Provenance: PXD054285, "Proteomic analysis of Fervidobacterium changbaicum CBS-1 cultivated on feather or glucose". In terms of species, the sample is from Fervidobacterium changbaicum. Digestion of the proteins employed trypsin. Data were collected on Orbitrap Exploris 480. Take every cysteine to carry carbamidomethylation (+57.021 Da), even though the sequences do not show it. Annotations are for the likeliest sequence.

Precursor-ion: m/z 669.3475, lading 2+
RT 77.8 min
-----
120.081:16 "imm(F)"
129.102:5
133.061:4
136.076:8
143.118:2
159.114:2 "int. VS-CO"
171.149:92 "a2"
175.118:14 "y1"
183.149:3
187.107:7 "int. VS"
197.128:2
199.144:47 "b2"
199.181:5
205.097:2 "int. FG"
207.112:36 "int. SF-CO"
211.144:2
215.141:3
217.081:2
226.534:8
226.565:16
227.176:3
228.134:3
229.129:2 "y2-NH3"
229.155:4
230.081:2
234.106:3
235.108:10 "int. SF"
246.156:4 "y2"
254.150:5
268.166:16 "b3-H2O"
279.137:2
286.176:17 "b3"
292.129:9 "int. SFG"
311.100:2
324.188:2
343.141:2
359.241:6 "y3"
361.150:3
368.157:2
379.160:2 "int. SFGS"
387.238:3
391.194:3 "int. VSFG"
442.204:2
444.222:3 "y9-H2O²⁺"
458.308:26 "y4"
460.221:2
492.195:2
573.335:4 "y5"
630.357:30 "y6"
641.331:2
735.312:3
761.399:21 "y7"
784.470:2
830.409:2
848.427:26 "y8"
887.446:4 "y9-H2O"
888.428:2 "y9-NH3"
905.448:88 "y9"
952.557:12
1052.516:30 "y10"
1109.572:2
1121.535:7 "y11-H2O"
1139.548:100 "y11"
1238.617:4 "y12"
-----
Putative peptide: VVSFGSMGDVLAR
Conf.: 99%
Mods: none; Formula: C58H96N16O18S; Mass error: -0.4 ppm; Intensity explained: 84%; Cleavages seen: 12 of 12; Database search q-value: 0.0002; Measured neutral mass: 1336.680 Da; Residues the ladder does not order: none